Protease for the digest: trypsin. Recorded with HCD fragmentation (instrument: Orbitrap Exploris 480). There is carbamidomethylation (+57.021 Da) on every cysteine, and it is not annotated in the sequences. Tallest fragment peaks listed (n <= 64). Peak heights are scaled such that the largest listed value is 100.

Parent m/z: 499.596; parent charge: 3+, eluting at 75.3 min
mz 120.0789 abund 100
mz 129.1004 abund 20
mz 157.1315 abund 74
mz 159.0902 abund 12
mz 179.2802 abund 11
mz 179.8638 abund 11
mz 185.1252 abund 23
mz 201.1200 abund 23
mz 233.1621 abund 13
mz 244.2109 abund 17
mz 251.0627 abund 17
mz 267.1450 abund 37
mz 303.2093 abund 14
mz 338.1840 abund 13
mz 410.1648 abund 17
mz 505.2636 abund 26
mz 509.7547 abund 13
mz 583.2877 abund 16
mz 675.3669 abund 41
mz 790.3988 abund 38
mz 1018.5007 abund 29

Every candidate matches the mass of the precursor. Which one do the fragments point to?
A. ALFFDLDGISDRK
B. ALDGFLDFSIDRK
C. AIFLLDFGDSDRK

Option A. Per candidate, the matched b and y ions number 8 for A, 2 for B and 4 for C.

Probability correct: 0.99
Ion assignments: 120.0789 [immonium F], 129.1004 [y(1)-18], 157.1315 [a(2)], 185.1252 [b(2)], 201.1200 [int. IS], 303.2093 [y(2)], 338.1840 [y(6)^2+], 410.1648 [int. FFD], 505.2636 [y(4)], 509.7547 [y(9)^2+], 583.2877 [y(10)^2+], 675.3669 [y(6)], 790.3988 [y(7)], 1018.5007 [y(9)]